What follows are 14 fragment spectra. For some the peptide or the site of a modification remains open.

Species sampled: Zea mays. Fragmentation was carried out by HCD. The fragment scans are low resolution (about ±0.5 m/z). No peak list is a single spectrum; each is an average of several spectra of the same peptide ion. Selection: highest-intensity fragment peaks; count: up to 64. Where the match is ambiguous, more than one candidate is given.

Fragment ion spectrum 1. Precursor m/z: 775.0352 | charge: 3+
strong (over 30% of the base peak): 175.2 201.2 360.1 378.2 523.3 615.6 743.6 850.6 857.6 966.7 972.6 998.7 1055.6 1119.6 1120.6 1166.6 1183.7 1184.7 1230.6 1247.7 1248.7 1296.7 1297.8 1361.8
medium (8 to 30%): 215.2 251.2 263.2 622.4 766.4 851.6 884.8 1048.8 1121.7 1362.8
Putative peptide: LDVYDEDILQM[+15.9949]DDFLGHLR
Reliability: strong, 90%
Monoisotopic mass: 2322.0838 Da; Order taken from the database: L1-V3, Y4-L9, D13-L18
Identified fragments: 175.2 [y1]; 201.2 [a2]; 857.6 [y7]; 972.6 [y8]; 998.7 [y16++]; 1119.6 [y9]; 1120.6 [y9 M+1]; 1247.7 [y10]; 1248.7 [y10 M+1]

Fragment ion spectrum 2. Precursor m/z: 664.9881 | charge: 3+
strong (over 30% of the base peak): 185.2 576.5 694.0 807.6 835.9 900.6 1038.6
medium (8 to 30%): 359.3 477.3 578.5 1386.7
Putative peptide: QPPGNLWYHDHAMGLTR
Reliability: strong, 90%
Monoisotopic mass: 1991.9424 Da; Order taken from the database: Q1-P3, N5-L6, W7-H9, D10-R17
Identified fragments: 477.3 [b5-NH3]; 694.0 [y11++]; 807.6 [y13++]; 835.9 [y14++]; 900.6 [y8]; 1386.7 [y11]

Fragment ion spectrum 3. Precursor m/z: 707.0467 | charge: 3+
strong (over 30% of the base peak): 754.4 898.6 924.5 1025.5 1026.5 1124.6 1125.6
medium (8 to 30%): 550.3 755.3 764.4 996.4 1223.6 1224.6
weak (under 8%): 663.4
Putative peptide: LPLPEC[+57.0215]WVVTGLHELIDK
Reliability: strong, 90%
Monoisotopic mass: 2118.1183 Da; Order taken from the database: L1-L3, P4-E5, C6-W7, G11-L12, H13-K18
Identified fragments: 550.3 [b5]; 663.4 [y17-H2O+++]; 754.4 [y6]; 755.3 [y6 M+1]; 898.6 [y15++]; 924.5 [y8]; 1025.5 [y9]; 1026.5 [y9 M+1]; 1124.6 [y10]; 1125.6 [y10 M+1]; 1223.6 [y11]; 1224.6 [y11 M+1]

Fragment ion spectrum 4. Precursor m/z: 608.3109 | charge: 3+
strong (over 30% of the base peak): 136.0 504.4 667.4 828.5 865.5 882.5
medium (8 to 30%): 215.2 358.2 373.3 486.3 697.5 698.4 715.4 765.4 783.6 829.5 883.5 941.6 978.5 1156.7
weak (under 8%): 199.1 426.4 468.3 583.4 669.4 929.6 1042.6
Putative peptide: LKDEINDLTNYIESR
Reliability: strong, 90%
Monoisotopic mass: 1821.9109 Da; Order taken from the database: L1-E4, I5-D7, I12-R15
Identified fragments: 136.0 [imm. Y]; 373.3 [y3-H2O]; 468.3 [b4-H2O]; 486.3 [b4]; 504.4 [y4]; 667.4 [y5]; 669.4 [y11++]; 828.5 [b7]; 829.5 [b7 M+1]; 865.5 [y7-NH3]; 882.5 [y7]; 883.5 [y7 M+1]; 941.6 [b8]; 978.5 [y8-NH3]; 1042.6 [b9]; 1156.7 [b10]

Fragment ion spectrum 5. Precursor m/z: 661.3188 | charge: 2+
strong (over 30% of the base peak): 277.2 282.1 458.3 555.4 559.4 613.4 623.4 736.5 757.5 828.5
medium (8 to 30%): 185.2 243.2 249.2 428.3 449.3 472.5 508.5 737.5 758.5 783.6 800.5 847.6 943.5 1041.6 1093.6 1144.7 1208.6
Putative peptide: LDDNQLTM[+15.9949]EVK
Reliability: very strong, 99%
Monoisotopic mass: 1320.6231 Da; Order taken from the database: D3-N4, M8-K11
Identified fragments: 458.3 [b4]; 623.4 [y5]; 736.5 [y6]; 737.5 [y6 M+1]; 783.6 [b7-NH3]; 800.5 [b7]; 847.6 [y7-NH3]; 1093.6 [y9]; 1208.6 [y10]

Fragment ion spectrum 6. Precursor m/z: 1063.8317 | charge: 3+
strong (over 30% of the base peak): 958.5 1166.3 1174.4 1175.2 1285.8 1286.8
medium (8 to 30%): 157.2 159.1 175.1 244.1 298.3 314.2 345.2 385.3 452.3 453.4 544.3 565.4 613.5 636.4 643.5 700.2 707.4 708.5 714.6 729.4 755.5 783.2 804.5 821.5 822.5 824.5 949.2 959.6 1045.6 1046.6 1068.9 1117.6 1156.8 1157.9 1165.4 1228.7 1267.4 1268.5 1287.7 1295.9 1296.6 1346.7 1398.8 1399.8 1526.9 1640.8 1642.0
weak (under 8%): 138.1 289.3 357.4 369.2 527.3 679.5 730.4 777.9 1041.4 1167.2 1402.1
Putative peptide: LAIAETGWPN[+0.9840]GC[+57.0215]DYNQIGGNVHNAAIYNR
Reliability: moderate, 80%
Other contenders: LAIAETGWPNGC[+57.0215]DYN[+0.9840]QIGGNVHNAAIYNR (very weak, 15%)
Positional isomers that this scan does not fully resolve.
Identified fragments under the best match: 157.2 [a2 or y1-H2O]; 159.1 [imm. W]; 175.1 [y1]; 289.3 [y2]; 298.3 [b3]; 369.2 [b4]; 452.3 [y3]; 565.4 [y4]; 636.4 [y5]; 643.5 [y12++]; 707.4 [y6]; 708.5 [y6 M+1]; 821.5 [y7]; 822.5 [y7 M+1]; 824.5 [b8-H2O]; 958.5 [y8]; 959.6 [y8 M+1]; 1068.9 [y19++]; 1174.4 [y21++]; 1228.7 [y11]; 1285.8 [y12]; 1286.8 [y12 M+1]; 1346.7 [y24++]; 1398.8 [y13]; 1399.8 [y13 M+1]; 1402.1 [y25-H2O++]; 1526.9 [y14]; 1640.8 [y15]

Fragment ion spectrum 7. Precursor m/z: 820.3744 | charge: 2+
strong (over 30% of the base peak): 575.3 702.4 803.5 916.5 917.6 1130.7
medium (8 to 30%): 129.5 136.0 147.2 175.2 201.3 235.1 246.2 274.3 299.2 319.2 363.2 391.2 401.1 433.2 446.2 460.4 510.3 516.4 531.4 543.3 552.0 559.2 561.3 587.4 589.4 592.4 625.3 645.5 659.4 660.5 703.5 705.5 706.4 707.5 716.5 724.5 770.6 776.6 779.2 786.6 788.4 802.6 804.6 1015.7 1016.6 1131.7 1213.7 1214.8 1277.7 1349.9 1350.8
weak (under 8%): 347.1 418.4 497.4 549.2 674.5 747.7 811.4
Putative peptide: M[+15.9949]SQM[+15.9949]DVLTGNAGEVR
Reliability: very strong, 99%
Monoisotopic mass: 1638.7342 Da; Order taken from the database: M1-S2, G12-E13
Identified fragments: 175.2 [y1]; 235.1 [b2]; 274.3 [y2]; 363.2 [b3]; 460.4 [y4]; 510.3 [b4]; 531.4 [y5]; 625.3 [b5]; 645.5 [y6]; 702.4 [y7]; 703.5 [y7 M+1]; 724.5 [b6]; 803.5 [y8]; 804.6 [y8 M+1]; 811.4 [p-H2O++]; 916.5 [y9]; 917.6 [y9 M+1]; 1015.7 [y10]; 1016.6 [y10 M+1]; 1130.7 [y11]; 1131.7 [y11 M+1]; 1277.7 [y12]

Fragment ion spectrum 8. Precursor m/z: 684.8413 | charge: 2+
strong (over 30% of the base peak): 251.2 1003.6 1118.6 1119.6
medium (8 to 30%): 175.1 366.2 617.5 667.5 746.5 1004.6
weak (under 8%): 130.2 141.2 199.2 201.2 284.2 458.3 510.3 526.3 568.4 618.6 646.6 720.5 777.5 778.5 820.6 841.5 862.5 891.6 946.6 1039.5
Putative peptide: LHDAADEIESLR
Reliability: strong, 90%
Monoisotopic mass: 1367.6681 Da; Order taken from the database: L1-H2, A4-D6, I8-L11
Identified fragments: 175.1 [y1]; 251.2 [b2]; 366.2 [b3]; 617.5 [y5]; 618.6 [y5 M+1]; 746.5 [y6]; 1003.6 [y9]; 1004.6 [y9 M+1]; 1118.6 [y10]; 1119.6 [y10 M+1]

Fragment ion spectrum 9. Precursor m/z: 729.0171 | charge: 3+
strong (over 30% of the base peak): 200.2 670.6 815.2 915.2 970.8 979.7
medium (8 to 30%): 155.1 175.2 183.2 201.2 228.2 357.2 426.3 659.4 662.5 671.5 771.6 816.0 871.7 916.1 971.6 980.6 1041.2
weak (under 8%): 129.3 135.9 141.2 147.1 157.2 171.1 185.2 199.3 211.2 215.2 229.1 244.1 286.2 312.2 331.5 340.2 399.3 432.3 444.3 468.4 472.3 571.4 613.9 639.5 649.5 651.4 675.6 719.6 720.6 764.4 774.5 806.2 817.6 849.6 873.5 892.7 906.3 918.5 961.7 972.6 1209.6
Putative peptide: NIESISSDISGFTGDETTRR
Reliability: very strong, 99%
Monoisotopic mass: 2184.0295 Da; Order taken from the database: N1-I2, S7-D8, S10-F12, T13-D15, E16-T17, T18-R19
Identified fragments: 175.2 [y1]; 200.2 [a2]; 228.2 [b2]; 340.2 [b3-NH3]; 357.2 [b3]; 426.3 [b4-H2O]; 432.3 [y3]; 444.3 [b4]; 468.4 [y8++]; 613.9 [y11++]; 662.5 [y5]; 670.6 [y12++]; 771.6 [y14++]; 815.2 [y15++]; 871.7 [y16++]; 915.2 [y17++]; 918.5 [y8-NH3]; 970.8 [y18-H2O++]; 979.7 [y18++]

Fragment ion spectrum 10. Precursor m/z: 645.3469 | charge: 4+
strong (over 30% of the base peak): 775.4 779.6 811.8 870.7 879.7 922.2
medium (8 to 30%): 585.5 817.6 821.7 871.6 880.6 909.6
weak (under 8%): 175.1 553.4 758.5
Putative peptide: RAATMEDVLREADVISLHPVLDK
Reliability: weak, 60%
Identified fragments: 553.4 [y5-H2O]; 758.5 [b7-NH3]; 775.4 [b7]; 779.6 [b14++]; 811.8 [b22+++]; 821.7 [y7]; 870.7 [b16-H2O++]; 879.7 [b16++]

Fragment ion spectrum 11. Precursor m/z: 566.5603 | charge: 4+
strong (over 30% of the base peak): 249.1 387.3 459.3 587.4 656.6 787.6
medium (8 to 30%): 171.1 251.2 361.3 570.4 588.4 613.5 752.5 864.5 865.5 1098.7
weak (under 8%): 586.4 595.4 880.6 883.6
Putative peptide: QHIATAFLHLQSEISEALVR
Reliability: weak, 60%
Identified fragments: 249.1 [b2-NH3]; 361.3 [b3-H2O]; 387.3 [y3]; 570.4 [y5-NH3]; 587.4 [y5]; 588.4 [y5 M+1]; 752.5 [b7-NH3]; 787.6 [y7]; 864.5 [b8-H2O]

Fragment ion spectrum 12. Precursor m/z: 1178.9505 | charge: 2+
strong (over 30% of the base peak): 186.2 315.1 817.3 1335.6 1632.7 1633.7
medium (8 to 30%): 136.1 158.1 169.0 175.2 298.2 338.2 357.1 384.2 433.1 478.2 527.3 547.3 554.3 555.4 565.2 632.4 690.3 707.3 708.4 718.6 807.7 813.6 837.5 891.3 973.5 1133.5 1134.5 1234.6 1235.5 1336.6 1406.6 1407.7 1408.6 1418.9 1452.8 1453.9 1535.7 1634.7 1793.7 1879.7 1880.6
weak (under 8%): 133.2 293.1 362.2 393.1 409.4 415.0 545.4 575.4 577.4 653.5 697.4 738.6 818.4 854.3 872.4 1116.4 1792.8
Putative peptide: NAEYSC[+57.0215]PEATTC[+57.0215]C[+57.0215]C[+57.0215]VSEYR
Reliability: very strong, 99%
Monoisotopic mass: 2355.8865 Da; Order taken from the database: N1-A2, S16-E17
Identified fragments: 136.1 [imm. Y]; 158.1 [a2 or y1-NH3]; 169.0 [b2-NH3]; 175.2 [y1]; 186.2 [b2]; 298.2 [b3-NH3]; 315.1 [b3]; 338.2 [y2]; 478.2 [b4]; 547.3 [b5-H2O]; 554.3 [y4]; 555.4 [y4 M+1]; 565.2 [b5]; 653.5 [y5]; 697.4 [a6]; 707.3 [b6-H2O]; 813.6 [y6]; 817.3 [y13++]; 973.5 [y7]; 1116.4 [y8-NH3]; 1133.5 [y8]; 1234.6 [y9]; 1235.5 [y9 M+1]; 1335.6 [y10]; 1336.6 [y10 M+1]; 1406.6 [y11]; 1407.7 [y11 M+1]; 1535.7 [y12]; 1632.7 [y13]; 1633.7 [y13 M+1]; 1792.8 [y14]; 1793.7 [y14 M+1]; 1879.7 [y15]; 1880.6 [y15 M+1]

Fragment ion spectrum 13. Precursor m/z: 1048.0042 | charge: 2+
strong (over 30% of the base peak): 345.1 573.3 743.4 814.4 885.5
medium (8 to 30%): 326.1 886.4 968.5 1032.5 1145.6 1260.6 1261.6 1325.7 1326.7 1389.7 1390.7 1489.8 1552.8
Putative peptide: NAATGQYEDLM[+15.9949]AAGIIDPTK
Reliability: very strong, 99%
Monoisotopic mass: 2093.9939 Da; Order taken from the database: N1-Q6, G14-I15, I16-D17, P18-K20
Identified fragments: 345.1 [y3]; 573.3 [y5]; 743.4 [y7]; 814.4 [y8]; 885.5 [y9]; 886.4 [y9 M+1]; 1032.5 [y10]; 1145.6 [y11]; 1260.6 [y12]; 1261.6 [y12 M+1]; 1389.7 [y13]; 1390.7 [y13 M+1]; 1552.8 [y14]

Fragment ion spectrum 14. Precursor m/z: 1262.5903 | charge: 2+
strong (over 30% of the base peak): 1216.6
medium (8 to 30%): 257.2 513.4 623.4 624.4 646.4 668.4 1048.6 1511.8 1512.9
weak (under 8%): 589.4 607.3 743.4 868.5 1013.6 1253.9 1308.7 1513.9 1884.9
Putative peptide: QQQQQPM[+15.9949]QPVVPAATDDGDAAAGGK
Reliability: strong, 90%
Monoisotopic mass: 2523.1660 Da; Order taken from the database: Q5-Q8, P9-V11, P12-A13, A14-D17, D19-K25
Identified fragments: 257.2 [b2]; 513.4 [b4]; 589.4 [y7]; 623.4 [b5-H2O]; 624.4 [b5-NH3]; 646.4 [y8]; 743.4 [y9-H2O]; 868.5 [b7-NH3]; 1013.6 [b8]; 1048.6 [y12]; 1216.6 [y14]; 1253.9 [p-H2O++]; 1308.7 [b11]; 1511.8 [y17]; 1512.9 [y17 M+1]